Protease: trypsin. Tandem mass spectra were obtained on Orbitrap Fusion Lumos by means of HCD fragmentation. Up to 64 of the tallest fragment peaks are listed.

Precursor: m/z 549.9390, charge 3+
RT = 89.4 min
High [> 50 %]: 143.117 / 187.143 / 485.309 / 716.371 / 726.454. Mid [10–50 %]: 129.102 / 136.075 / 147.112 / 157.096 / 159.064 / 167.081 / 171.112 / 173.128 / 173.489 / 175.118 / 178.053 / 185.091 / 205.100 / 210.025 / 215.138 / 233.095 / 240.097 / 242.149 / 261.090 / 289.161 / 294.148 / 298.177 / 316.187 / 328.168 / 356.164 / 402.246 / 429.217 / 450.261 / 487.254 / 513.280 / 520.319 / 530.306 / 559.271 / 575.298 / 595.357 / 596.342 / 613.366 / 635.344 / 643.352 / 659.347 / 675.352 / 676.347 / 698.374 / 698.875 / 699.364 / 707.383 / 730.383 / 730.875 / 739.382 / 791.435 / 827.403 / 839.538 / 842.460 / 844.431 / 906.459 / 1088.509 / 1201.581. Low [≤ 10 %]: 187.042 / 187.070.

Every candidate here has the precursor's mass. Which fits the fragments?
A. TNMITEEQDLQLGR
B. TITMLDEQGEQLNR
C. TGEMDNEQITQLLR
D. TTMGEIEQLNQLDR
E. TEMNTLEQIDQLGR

Option B, TITMLDEQGEQLNR. Matched ions (b and y): 1 for A, 11 for B, 1 for C, 1 for D and 1 for E.

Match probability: 0.99
Annotation:
175.12: y1
187.14: a2
215.14: b2
289.16: y2
298.18: b3-H2O
316.19: b3
402.25: y3
429.22: b4-H2O
513.28: y4-NH3
530.31: y4
659.35: y5
716.37: y6
827.40: y7-NH3
844.43: y7
1088.51: y9
1201.58: y10